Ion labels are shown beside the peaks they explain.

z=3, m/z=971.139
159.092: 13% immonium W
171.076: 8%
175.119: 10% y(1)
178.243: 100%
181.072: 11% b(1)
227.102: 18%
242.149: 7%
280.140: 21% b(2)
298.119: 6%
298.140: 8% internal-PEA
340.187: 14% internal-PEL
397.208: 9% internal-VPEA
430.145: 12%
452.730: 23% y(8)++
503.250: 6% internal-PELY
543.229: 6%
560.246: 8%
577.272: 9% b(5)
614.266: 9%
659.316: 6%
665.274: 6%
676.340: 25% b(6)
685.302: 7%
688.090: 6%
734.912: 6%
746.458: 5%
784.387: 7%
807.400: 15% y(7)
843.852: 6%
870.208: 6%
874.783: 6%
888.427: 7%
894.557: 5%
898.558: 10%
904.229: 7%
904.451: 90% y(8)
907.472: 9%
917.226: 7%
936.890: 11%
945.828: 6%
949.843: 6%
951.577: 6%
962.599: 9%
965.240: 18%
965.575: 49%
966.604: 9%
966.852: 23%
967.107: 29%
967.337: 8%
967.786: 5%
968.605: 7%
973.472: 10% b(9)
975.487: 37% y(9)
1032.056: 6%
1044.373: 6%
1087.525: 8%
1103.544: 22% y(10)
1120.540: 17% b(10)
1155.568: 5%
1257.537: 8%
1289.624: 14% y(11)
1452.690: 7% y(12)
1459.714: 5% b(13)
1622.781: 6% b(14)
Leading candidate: [Carbamyl]-HVPEAVPEAFPELYWQAPPSYLGDR
Estimated confidence: fair

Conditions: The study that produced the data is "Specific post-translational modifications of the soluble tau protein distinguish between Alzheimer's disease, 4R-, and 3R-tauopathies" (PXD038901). The sample was prepared from Homo sapiens. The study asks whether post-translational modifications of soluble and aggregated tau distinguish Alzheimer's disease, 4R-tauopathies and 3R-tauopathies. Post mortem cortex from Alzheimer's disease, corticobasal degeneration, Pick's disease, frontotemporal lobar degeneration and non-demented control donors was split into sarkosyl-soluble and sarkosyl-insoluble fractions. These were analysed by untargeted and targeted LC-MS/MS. Cleaved with trypsin. Spectra were acquired by HCD fragmentation; the instrument was Orbitrap Fusion Lumos.